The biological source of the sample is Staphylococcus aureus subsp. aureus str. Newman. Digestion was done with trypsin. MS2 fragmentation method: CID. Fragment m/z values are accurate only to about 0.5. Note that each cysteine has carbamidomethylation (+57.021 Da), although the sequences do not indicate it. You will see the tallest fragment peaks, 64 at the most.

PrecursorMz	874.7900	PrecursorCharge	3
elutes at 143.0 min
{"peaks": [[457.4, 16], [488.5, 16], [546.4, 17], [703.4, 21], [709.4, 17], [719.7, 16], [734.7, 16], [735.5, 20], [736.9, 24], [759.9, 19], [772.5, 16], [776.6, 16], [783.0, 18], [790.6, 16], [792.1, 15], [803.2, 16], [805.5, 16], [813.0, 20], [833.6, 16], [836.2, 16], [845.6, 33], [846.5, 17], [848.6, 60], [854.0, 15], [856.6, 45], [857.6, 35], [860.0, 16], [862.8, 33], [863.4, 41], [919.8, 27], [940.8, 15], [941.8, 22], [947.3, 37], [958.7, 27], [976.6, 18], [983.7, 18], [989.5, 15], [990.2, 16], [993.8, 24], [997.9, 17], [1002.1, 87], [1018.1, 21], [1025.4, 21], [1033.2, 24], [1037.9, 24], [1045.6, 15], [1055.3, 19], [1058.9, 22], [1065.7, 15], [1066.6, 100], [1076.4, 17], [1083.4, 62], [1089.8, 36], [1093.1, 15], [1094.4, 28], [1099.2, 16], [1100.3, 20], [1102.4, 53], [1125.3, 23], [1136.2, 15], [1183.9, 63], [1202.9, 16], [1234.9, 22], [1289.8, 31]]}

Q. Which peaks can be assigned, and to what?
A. 976.6 y9; 546.4 y10++; 845.6 y15++; 958.7 y17++; 1002.1 y18++; 1066.6 y19++; 1102.4 y20++; 1183.9 y21++; 1045.6 b19++; 1234.9 b22++

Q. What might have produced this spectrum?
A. QQYAESLLEQLIDDGLSGEELK[Label:13C(6)15N(2)]K[Label:13C(6)15N(2)] (99%)

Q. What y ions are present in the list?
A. y9, y10, y15, y17, y18, y19, y20 and y21.

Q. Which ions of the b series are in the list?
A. b19 and b22.